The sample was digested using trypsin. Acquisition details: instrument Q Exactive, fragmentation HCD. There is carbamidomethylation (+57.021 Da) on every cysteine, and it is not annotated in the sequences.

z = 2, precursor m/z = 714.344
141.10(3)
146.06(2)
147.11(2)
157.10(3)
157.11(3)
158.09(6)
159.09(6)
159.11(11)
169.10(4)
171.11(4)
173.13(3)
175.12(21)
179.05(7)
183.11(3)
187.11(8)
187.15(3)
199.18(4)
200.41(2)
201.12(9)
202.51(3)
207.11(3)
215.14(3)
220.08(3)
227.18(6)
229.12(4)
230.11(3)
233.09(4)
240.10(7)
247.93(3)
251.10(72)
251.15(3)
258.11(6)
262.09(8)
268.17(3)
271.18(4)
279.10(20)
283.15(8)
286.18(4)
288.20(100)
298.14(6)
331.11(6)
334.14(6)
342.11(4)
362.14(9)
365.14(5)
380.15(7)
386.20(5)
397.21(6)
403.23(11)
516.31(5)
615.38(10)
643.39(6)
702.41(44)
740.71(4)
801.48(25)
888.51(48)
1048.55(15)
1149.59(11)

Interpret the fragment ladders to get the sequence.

The precursor is at m/z 714.344, its charge is 2+, and its neutral mass is 1426.673 Da.

y series, C-terminal end first, starting from the mass of water plus a proton (19.018):
y1 175.12: +156.10 = R
y2 288.20: +113.08 = L/I
y3 403.23: +115.03 = D
y4 516.31: +113.08 = L/I
y5 615.38: +99.07 = V
y6 702.41: +87.03 = S
y7 801.48: +99.07 = V
y8 888.51: +87.03 = S
y9 1048.55: +160.04 = C(+57.02)
y10 1149.59: +101.04 = T
From: last y ion; to: whole peptide (MH+); difference: 278.09 = possibly D + Y, or F + M, or M + M(+15.99)

From the N-terminus, the b series, with one proton (1.007) as its origin:
b2 279.10: +278.09 = possibly D + Y, or F + M, or M + M(+15.99)
b3 380.15: +101.05 = T

Sequence with mass gaps: [278.09 Da]TCSVSVLDLR. L is written for L/I.

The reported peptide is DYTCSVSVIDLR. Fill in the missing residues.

278.09: DY, 278.090 by calculation
Peptide mass: 1426.676 Da (calculated).

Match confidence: high, 99%
Peak identities:
| m/z | ion |
|---|---|
| 175.12 | y1 |
| 288.20 | y2 |
| 403.23 | y3 |
| 516.31 | y4 |
| 615.38 | y5 |
| 702.41 | y6 |
| 801.48 | y7 |
| 888.51 | y8 |
| 1048.55 | y9 |
| 1149.59 | y10 |
| 279.10 | b2 |
| 380.15 | b3 |
| 157.11 | y1-H2O |
| 158.09 | y1-NH3 |
| 271.18 | y2-NH3 |
| 386.20 | y3-NH3 |
| 362.14 | b3-H2O |
| 251.10 | a2 |
| 159.11 | int. SV-CO |
| 169.10 | int. SV-H2O |
| 187.11 | int. SV |
| 201.12 | int. ID-CO |
| 229.12 | int. ID |
| 262.09 | int. TC |
| 286.18 | int. VSV |